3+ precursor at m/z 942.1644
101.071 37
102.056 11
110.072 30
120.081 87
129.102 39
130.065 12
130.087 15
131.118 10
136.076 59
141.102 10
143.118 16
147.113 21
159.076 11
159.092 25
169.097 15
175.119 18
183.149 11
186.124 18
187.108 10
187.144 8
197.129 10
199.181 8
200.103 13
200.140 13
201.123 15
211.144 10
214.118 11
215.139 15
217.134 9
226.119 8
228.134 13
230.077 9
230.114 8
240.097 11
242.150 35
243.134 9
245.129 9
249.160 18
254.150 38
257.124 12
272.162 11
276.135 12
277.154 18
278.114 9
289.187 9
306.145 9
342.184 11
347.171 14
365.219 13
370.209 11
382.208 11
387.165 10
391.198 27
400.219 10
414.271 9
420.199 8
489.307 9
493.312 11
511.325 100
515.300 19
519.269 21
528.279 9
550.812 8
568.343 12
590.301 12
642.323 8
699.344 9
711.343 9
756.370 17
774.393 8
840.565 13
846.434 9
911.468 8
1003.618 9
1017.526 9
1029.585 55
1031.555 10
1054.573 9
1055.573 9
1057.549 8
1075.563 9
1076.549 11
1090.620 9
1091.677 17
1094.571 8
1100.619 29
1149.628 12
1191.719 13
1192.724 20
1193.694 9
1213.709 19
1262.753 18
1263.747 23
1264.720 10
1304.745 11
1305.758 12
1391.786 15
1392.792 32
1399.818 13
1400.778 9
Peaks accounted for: 147.113 y1; 414.271 y4; 511.325 y5; 1029.585 y10; 515.300 y10^2; 1100.619 y11; 550.812 y11^2; 1213.709 y12; 1399.818 y14; 1075.563 y20^2; 159.076 b2; 272.162 b3; 400.219 b4; 528.279 b5; 129.102 y1-H2O; 130.087 y1-NH3; 1017.526 y19-NH3^2; 254.150 b3-H2O; 382.208 b4-H2O; 226.119 int. APG; 365.219 int. AVPP; 370.209 int. LQQ; 420.199 int. APGH[Carbamidomethyl]; 519.269 int. PGH[Carbamidomethyl]AV; 101.071 immonium Q; 110.072 immonium H; 120.081 immonium F
Top hit: GTLQQFVDNFFQSVLAPGH[Carbamidomethyl]AVPPAVK
Assignment confidence: 35%
Next best: none close
Neutral mass: 2823.471 Da

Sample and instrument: Organisms in this study: Homo sapiens and Mus musculus. Experimental condition: strain: 4T1 (breast cancer cell line); material: exosomes from cell culture supernatant; extract: sequential ultracentrifugation, tryptic digest. The digesting enzyme was trypsin. The spectra were recorded with HCD fragmentation.